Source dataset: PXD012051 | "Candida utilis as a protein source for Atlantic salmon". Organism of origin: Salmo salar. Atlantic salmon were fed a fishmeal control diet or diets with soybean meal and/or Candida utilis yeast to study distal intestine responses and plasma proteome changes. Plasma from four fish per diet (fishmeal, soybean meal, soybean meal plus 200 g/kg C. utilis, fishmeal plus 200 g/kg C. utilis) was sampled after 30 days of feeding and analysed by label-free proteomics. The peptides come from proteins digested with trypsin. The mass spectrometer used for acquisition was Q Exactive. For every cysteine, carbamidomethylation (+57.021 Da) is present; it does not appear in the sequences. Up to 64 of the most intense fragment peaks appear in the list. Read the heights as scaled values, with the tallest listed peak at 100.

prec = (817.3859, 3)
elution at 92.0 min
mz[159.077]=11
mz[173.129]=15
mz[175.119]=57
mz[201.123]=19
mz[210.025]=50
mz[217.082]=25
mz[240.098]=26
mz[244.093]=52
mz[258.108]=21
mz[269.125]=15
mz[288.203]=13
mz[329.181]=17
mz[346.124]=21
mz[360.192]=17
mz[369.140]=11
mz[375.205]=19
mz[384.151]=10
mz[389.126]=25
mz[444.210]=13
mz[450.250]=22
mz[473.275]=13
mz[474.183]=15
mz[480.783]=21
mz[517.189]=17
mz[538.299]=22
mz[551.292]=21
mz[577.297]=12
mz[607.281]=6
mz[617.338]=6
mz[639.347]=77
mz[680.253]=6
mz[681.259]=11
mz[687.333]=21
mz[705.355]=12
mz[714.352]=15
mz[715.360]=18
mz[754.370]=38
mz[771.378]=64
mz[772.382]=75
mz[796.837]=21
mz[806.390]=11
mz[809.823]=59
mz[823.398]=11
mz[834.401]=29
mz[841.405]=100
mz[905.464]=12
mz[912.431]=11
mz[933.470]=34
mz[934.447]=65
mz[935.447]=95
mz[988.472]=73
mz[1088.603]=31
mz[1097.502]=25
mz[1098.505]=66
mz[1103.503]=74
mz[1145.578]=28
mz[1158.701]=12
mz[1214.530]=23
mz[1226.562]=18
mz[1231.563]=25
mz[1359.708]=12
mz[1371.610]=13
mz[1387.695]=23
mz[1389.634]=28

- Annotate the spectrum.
  175.12,y1 +R
288.20,y2 +I
538.30,y4 +SY
639.35,y5 +T
754.37,y6 +D
841.41,y7 +S
988.47,y8 +F
1103.50,y9 +D
1231.56,y10 +Q
1389.63,y12 +GT
244.09,b3 +GAD
444.21,b5 +LS
687.33,b7 +KD
834.40,b8 +F
933.47,b9 +V
823.40,y7-H2O
1214.53,y10-NH3
607.28,y10-H2O^2
1371.61,y12-H2O
375.21,int FVQ

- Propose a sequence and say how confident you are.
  {"GADLSKDFVQGTQDFSDTSYIR": "confident"}